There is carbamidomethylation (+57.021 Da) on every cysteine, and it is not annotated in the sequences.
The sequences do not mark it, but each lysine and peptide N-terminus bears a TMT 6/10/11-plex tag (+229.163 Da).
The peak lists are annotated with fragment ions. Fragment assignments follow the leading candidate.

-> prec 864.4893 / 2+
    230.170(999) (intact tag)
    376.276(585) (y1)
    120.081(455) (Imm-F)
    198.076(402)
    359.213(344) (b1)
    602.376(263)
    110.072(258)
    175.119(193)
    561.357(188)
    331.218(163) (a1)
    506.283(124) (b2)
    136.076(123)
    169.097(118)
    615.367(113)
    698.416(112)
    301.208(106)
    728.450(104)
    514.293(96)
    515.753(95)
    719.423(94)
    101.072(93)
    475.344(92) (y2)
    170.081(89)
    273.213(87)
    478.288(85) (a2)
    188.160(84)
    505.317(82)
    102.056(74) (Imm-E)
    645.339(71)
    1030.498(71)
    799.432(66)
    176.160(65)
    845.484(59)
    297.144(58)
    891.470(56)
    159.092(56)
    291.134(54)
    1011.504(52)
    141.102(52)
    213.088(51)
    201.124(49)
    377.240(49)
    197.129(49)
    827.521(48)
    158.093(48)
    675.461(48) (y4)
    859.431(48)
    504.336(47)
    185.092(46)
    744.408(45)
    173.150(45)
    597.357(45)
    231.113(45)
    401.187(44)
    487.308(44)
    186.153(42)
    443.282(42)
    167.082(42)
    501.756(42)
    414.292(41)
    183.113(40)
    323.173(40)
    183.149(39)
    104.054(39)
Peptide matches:
- EFPSSFESLVK: firm, 99%
Modifications: only the fixed ones
Theoretical neutral mass: 1726.9547 Da
Error: +5.4 ppm
Backbone bonds with an ion: 5 of 10
Source protein: MOB kinase activator 2 (Mob2, Q8VI63)
Residues: 135-145
Stretches of unproven order: P3-E7, S8-L9
Probably co-isolated: FHMVDGNVTGEFTDLVPEK (3+), giving y2 505.317, y3 602.376, b3 645.339, b4 744.408, b5 859.431, b7 1030.498

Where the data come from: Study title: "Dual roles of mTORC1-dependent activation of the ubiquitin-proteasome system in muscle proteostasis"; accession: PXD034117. Material from Mus musculus was analysed. Recorded for this sample: material: skeletal muscle. Proteolytic enzyme: trypsin. Source instrument: Q Exactive HF.